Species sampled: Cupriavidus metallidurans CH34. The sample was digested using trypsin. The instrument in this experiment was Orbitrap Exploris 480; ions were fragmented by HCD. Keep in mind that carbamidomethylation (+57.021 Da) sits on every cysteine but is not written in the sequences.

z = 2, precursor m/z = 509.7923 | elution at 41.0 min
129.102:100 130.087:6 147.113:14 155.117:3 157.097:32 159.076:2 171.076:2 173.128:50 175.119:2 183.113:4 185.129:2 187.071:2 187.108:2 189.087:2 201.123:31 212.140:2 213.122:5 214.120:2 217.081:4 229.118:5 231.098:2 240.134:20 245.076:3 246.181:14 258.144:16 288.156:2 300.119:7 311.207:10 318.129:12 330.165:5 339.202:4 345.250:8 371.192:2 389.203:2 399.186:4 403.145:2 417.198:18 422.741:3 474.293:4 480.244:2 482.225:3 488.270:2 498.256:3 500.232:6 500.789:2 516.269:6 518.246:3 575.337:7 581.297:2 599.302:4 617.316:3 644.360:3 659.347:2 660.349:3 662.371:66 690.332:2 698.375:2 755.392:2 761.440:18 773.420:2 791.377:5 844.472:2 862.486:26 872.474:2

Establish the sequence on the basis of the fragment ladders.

At charge 2+, a precursor m/z of 509.7923 gives a neutral mass of 1017.570 Da.

Here is the y series, read from the C-terminus and starting from water plus a proton (19.018):
y1 147.113: +128.095 = K
y2 246.181: +99.068 = V
y3 345.250: +99.069 = V
y4 474.293: +129.043 = E
y5 575.337: +101.044 = T
y6 662.371: +87.034 = S
y7 761.440: +99.069 = V
y8 862.486: +101.046 = T
MH+ minus the last y ion: 156.09 = a gap consistent with R, or G + V

b series, read from the N-terminus, starting from a proton (1.007):
b? 157.097: +156.090 = a gap consistent with R, or G + V
b? 258.144: +101.047 = T
b? 872.474: +614.330 = a gap, not read here
Spacing between the final b ion and MH+ minus water: 128.09 = K

That gives [156.090 Da]TVSTEVVK; these steps do not settle the rest.

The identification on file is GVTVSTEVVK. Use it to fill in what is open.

Gap 156.090 -> GV (156.090)
Peptide mass: 1017.571 Da (calculated).

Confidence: firm, 99%
Interpreted peaks:
mz,ion
129.102,a2
130.087,y1-NH3
147.113,y1
157.097,b2
171.076,internal ST-H2O
173.128,internal VT-CO
183.113,internal VT-H2O
187.108,internal VS
189.087,internal ST
201.123,internal VT
229.118,internal EV
231.098,internal TE
240.134,b3-H2O
246.181,y2
258.144,b3
288.156,internal TVS
300.119,internal STE-H2O
318.129,internal STE
330.165,internal TEV
339.202,b4-H2O
345.250,y3
389.203,internal TVST
417.198,internal VSTE
422.741,y8-H2O^2
474.293,y4
500.789,parent-H2O^2
575.337,y5
644.360,y6-H2O
662.371,y6
755.392,b8-H2O
761.440,y7
844.472,y8-H2O
862.486,y8
872.474,b9